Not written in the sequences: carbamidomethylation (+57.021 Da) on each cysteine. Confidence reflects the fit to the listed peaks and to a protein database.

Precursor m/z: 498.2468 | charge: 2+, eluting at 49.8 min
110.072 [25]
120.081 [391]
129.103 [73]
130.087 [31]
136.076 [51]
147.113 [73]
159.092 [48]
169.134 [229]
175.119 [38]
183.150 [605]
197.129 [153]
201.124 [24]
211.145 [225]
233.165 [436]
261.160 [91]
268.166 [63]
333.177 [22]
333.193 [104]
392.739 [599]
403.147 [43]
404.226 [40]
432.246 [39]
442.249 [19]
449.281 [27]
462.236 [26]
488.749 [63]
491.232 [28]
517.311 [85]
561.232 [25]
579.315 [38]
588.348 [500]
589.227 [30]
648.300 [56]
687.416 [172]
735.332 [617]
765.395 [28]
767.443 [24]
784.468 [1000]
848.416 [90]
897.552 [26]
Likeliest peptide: FLSGEEWK [0.99]
Modified residues: none | Molecular formula: C47H66N10O14 | Monoisotopic mass: 994.4760 Da | Share of listed intensity explained: 33% | Observed mass: 994.479 Da | Residues the ladder does not order: G4-E5
Ion assignments: 147.11 -> y1 | 333.19 -> y2 | 462.24 -> y3 | 648.30 -> y5 | 735.33 -> y6 | 848.42 -> y7 | 261.16 -> b2 | 129.10 -> y1-H2O | 130.09 -> y1-NH3 | 233.17 -> a2 | 403.15 -> int. SGEE | 120.08 -> immonium F | 159.09 -> immonium W
Apparently also in the isolation window: PLPVALQTR [z=2] - 175.12 -> y1 | 211.15 -> b2 | 404.23 -> y3 | 517.31 -> y4 | 588.35 -> y5 | 687.42 -> y6 | 784.47 -> y7 | 897.55 -> y8

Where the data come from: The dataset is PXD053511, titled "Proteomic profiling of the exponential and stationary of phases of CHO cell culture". Sample origin: Cricetulus griseus. Conditions of this sample: strain: CHO-K1GS (non-antibody producing); material: cell pellet; medium: CD FortiCHO with 4 mM L-glutamine; treatment: cycloheximide before harvest; dose: 100 µg/ml for 5 min; time: 96 h (exponential phase). Enzyme: trypsin. Peptides were fragmented with HCD and the spectra were recorded on Orbitrap Eclipse.